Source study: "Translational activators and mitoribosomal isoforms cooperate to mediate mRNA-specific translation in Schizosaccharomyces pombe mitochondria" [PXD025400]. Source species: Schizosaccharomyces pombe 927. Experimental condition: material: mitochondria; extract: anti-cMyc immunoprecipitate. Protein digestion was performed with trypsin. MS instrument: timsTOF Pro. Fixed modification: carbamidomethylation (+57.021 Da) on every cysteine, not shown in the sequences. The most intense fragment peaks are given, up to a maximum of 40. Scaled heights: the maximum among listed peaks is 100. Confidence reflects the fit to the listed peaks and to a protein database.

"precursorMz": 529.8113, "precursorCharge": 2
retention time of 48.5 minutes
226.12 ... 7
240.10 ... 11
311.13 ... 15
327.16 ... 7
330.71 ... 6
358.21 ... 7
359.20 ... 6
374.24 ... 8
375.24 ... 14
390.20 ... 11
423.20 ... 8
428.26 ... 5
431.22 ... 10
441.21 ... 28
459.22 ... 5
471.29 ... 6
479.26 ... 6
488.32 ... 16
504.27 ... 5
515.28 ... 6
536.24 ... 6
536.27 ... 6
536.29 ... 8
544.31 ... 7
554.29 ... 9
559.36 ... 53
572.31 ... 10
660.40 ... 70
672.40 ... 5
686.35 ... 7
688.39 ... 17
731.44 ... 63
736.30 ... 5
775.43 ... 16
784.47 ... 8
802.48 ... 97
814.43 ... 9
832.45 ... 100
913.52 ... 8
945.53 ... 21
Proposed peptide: IIGSGGSIINK
Chance of being right: 99%
Close rivals: none found
Theoretical neutral mass: 1057.6132 Da
Intensity explained: 27%
Cleavages seen: 6 of 10
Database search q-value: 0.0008
Taxon: Schizosaccharomyces pombe
Neutral mass: 1057.608 Da
Interpreted peaks:
226.12 ... 7 [n/a]
240.10 ... 11 [n/a]
311.13 ... 15 [n/a]
327.16 ... 7 [n/a]
330.71 ... 6 [n/a]
358.21 ... 7 [n/a]
359.20 ... 6 [n/a]
374.24 ... 8 [y3]
375.24 ... 14 [n/a]
390.20 ... 11 [n/a]
423.20 ... 8 [n/a]
428.26 ... 5 [n/a]
431.22 ... 10 [n/a]
441.21 ... 28 [n/a]
459.22 ... 5 [n/a]
471.29 ... 6 [n/a]
479.26 ... 6 [n/a]
488.32 ... 16 [n/a]
504.27 ... 5 [n/a]
515.28 ... 6 [n/a]
536.24 ... 6 [n/a]
536.27 ... 6 [n/a]
536.29 ... 8 [n/a]
544.31 ... 7 [n/a]
554.29 ... 9 [b7-H2O]
559.36 ... 53 [n/a]
572.31 ... 10 [b7]
660.40 ... 70 [n/a]
672.40 ... 5 [n/a]
686.35 ... 7 [n/a]
688.39 ... 17 [y7]
731.44 ... 63 [n/a]
736.30 ... 5 [n/a]
775.43 ... 16 [y8]
784.47 ... 8 [n/a]
802.48 ... 97 [n/a]
814.43 ... 9 [y9-H2O]
832.45 ... 100 [y9]
913.52 ... 8 [n/a]
945.53 ... 21 [y10]
Looks chimeric with: EQAATAILSR, charge 2, m/z 530.29; its peaks: y4 488.32, y5 559.36, y6 660.40, y7 731.44, y8 802.48